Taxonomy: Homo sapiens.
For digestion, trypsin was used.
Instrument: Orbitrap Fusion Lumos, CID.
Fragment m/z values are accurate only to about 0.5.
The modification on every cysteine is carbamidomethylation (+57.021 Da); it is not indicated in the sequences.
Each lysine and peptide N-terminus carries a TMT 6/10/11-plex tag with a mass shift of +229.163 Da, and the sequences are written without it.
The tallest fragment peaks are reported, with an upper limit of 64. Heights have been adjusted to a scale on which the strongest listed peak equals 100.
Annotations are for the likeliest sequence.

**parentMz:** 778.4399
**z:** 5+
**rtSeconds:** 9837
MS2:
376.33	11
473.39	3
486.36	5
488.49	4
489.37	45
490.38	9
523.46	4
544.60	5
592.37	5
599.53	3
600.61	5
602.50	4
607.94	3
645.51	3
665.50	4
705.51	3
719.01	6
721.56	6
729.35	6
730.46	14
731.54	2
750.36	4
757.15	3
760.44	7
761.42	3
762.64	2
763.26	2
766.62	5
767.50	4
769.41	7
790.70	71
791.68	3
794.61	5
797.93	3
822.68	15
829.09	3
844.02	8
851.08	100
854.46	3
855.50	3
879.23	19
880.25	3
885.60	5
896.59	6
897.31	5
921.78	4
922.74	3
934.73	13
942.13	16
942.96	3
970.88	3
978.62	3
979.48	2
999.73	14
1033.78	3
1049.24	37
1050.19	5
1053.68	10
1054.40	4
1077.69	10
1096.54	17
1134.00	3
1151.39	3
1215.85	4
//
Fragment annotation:
376.33	y1
489.37	y2
490.38	y2 iso1
602.50	y3
730.46	y4
731.54	y4 iso1
885.60	b13 2+
942.13	b14 2+
999.73	b15 2+
1049.24	b16 2+
1053.68	b7-NH3 or b23 3+
1077.69	b17 2+
1096.54	b24 3+ or y24-NH3 3+
Top candidate: NLQCLVIDEADRILDVGFEEELKQIIK (0.99)
Calculated monoisotopic mass: 3887.1687 Da | Matched intensity: 33% | Bonds covered: 9 of 26 | From protein: ATP-dependent RNA helicase DDX18 (DDX18, Q9NVP1) | Position in protein: 326-352 | Neutral mass: 3887.163 Da | Stretches of unproven order: N1-I13, F18-K23